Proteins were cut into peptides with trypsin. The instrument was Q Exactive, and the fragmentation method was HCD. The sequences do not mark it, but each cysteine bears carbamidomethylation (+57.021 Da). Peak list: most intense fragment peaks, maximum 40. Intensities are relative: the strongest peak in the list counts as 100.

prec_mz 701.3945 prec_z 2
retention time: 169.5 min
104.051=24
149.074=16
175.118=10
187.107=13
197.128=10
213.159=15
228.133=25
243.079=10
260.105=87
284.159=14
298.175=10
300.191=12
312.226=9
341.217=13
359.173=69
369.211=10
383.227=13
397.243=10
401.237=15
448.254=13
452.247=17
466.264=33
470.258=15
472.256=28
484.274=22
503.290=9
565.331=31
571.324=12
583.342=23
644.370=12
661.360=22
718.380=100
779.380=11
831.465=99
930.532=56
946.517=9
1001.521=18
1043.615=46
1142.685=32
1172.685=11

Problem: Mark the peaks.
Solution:
y1: 175.118
y5: 503.290
y7: 661.360
y8: 718.380
y9: 831.465
y10: 930.532
y11: 1043.615
y12: 1142.685
b2: 260.105
b3: 359.173
b4: 472.256
b5: 571.324
b2-NH3: 243.079
int. VL: 213.159
int. QV: 228.133
int. VLV: 312.226
int. QVL: 341.217
immonium M: 104.051

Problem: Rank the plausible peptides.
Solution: MQVLVLGGTGTLGR - very high

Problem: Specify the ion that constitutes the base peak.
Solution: Ion: y8. m/z: 718.380. Corresponds to the last 8 residues (GGTGTLGR), charge 1+.

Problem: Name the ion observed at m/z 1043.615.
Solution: Peak at m/z 1043.615, assigned y11: the last 11 residues (LVLGGTGTLGR), charge 1+.

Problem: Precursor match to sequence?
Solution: m/z (calc) = 701.3978; error = -4.6 ppm.